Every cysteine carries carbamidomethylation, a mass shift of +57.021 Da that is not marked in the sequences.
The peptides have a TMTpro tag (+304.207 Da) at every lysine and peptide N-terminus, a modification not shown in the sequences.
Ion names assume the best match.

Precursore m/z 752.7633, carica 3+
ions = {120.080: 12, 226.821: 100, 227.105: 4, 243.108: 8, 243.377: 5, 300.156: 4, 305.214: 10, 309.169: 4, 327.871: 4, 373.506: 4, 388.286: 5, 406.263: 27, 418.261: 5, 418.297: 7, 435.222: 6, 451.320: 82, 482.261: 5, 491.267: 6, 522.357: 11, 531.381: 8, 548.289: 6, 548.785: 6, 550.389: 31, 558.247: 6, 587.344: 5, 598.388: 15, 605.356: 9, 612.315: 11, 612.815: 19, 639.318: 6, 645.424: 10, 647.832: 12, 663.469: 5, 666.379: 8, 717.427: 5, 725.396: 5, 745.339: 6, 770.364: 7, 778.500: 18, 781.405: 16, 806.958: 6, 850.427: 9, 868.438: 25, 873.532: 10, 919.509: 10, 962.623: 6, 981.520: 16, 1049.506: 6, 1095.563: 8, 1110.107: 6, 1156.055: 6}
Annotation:
300.156  int. ALD
305.214  intact tag
406.263  b1
451.320  y1
550.389  y2
663.469  y3
666.379  b3
778.500  y4
781.405  b4
850.427  b5-18
868.438  b5
962.623  y6
981.520  b6
1095.563  b7
Potential peptides:
1) TPYDSLNQAALDLVK: high
Mods: only the fixed ones; Molecular formula: C89[13C]14H168N20[15N]4O31; Calculated mass: 2255.2658 Da; Error: +1.0 ppm; Matched intensity: 42%; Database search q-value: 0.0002; Protein's organism: Bdellovibrio bacteriovorus; Precursor neutral mass: 2255.268 Da; Residues the ladder does not order: P2-Y3, Q8-A9, A10-L11

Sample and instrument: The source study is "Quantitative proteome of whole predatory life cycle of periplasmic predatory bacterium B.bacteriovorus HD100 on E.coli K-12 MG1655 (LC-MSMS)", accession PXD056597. The material is from Bdellovibrio bacteriovorus HD100. Recorded for this sample: strain: HD100 and K-12 MG1655; material: cell pellet; genotype: wild type; medium: Ca/HEPES buffer. Protein cleavage by trypsin. Instrument = Orbitrap Fusion Lumos.